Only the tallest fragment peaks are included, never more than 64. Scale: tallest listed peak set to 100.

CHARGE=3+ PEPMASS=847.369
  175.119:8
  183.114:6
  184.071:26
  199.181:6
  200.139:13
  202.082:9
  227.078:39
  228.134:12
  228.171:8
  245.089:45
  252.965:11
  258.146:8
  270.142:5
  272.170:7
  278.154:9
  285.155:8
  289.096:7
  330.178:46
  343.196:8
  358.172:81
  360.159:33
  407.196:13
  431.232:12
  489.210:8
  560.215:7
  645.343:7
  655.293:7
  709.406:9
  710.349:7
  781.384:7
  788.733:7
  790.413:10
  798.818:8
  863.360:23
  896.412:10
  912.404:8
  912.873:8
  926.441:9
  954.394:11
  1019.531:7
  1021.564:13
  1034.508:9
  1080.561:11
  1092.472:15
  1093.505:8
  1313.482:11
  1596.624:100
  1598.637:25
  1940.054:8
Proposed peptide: [+43.0058]-SNIMLDVKPWDDETDMAEMEK, 0.40; something else, 0.60
Measured neutral mass: 2539.085 Da
Interpreted peaks: {"200.139": "internal NI-CO", "227.078": "b2-H2O", "228.134": "internal NI", "228.171": "internal VK", "245.089": "b2", "258.146": "y2-H2O", "330.178": "a3", "343.196": "internal DVK", "358.172": "b3", "360.159": "internal MLD", "407.196": "y3", "489.210": "b4", "798.818": "y13 2+", "912.404": "y15 2+", "954.394": "y8", "1313.482": "y11", "1596.624": "y13"}

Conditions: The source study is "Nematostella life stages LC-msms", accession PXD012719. The analysed material came from Nematostella vectensis. Cleaved with trypsin. Mass spectrometer used: Q Exactive. The software merged each recognised isotope cluster into one peak at charge 1.